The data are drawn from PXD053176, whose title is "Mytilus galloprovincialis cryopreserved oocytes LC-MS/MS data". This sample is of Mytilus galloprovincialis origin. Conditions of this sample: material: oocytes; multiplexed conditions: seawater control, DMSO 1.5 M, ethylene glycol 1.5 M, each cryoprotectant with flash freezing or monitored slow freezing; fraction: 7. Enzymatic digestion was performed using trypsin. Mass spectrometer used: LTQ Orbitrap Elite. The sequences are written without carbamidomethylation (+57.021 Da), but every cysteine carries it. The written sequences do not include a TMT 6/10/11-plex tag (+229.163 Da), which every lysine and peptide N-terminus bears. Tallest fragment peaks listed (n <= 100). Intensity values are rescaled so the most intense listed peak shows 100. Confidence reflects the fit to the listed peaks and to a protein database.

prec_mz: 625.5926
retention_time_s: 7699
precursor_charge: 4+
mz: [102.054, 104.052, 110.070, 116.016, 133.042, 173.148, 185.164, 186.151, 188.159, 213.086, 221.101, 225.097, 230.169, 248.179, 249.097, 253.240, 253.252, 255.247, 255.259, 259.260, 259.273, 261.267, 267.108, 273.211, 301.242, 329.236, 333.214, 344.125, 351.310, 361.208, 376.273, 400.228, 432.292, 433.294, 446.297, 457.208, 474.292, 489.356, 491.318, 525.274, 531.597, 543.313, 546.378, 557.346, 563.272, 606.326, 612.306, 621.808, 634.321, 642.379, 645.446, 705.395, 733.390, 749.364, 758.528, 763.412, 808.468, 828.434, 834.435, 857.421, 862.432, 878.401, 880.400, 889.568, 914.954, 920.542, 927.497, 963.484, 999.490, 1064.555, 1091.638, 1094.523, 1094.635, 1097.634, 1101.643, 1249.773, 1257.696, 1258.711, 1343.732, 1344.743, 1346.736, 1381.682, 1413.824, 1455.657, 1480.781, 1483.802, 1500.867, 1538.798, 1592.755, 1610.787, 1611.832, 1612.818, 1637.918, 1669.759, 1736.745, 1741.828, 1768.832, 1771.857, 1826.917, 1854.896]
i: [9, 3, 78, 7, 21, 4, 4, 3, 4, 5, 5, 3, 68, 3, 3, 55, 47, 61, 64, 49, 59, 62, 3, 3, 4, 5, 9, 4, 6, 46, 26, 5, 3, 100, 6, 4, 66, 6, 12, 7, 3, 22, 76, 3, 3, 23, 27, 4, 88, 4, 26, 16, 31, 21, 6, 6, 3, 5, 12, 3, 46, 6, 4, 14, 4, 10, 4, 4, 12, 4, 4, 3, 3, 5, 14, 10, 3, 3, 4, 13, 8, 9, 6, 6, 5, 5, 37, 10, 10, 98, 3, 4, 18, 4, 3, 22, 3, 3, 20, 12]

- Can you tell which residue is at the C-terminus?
  K = lysine.

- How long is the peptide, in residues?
  The peptide has 18 residues.

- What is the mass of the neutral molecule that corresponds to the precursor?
  The neutral mass is 2498.341 Da, from (m/z − 1.00728) × 4.

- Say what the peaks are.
  376.273 y1 +K; 433.294 y2 +G; 546.378 y3 +L; 645.446 y4 +V; 758.528 y5 +L; 889.568 y6 +M; 1101.643 y8 +PD; 1413.824 y11 +GVR; 1500.867 y12 +S; 1637.918 y13 +H; 361.208 b1 +M; 474.292 b2 +L; 634.321 b3 +C; 733.390 b4 +V; 862.432 b5 +E; 999.490 b6 +H; 621.808 b9++ +SGV; 1610.787 b12 +RPD; 1741.828 b13 +M; 1854.896 b14 +L; 563.272 b8-H2O++; 1381.682 b10-NH3; 333.214 a1; 446.297 a2; 606.326 a3; 705.395 a4; 834.435 a5; 1826.917 a14; 213.086 int PD; 225.097 int HS; 249.097 int EH-H2O; 267.108 int EH; 344.125 int PDM; 400.228 int SGVR; 457.208 int PDML; 102.054 immonium E; 104.052 immonium M; 110.070 immonium H; 133.042 immonium C(cam); 230.169 cleaved tag

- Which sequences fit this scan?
  1. MLCVEHSGVRPDMLVLGK [0.99]